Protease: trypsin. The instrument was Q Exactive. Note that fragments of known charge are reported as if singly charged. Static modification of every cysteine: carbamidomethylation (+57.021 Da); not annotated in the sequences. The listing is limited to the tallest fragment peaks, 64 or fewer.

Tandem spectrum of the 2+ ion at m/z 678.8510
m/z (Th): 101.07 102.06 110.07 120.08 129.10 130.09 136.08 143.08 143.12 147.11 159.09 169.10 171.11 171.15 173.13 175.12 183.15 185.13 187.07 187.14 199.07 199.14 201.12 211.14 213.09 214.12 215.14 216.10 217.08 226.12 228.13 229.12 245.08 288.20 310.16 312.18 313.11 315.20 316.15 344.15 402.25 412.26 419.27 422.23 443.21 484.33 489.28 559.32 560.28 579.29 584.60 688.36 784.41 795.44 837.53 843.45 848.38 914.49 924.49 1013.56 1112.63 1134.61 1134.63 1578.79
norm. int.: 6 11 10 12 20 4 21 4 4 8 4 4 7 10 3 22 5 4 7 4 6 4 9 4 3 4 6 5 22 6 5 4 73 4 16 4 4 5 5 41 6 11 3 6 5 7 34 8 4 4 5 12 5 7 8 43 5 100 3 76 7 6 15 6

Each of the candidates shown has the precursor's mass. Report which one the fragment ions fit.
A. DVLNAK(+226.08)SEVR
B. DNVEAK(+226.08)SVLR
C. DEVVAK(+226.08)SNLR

Option C: DEVVAK(+226.08)SNLR.

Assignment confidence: 90%
Explained peaks: 175.12 -> y1, 288.20 -> y2, 402.25 -> y3, 489.28 -> y4, 843.45 -> y5, 422.23 -> y5++, 914.49 -> y6, 1013.56 -> y7, 1112.63 -> y8, 245.08 -> b2, 344.15 -> b3, 443.21 -> b4, 217.08 -> a2, 316.15 -> a3, 143.12 -> int(VA-CO), 171.11 -> int(VA), 171.15 -> int(VV-CO), 199.14 -> int(VV), 201.12 -> int(EV-CO), 228.13 -> int(NL), 229.12 -> int(EV), 102.06 -> imm(E)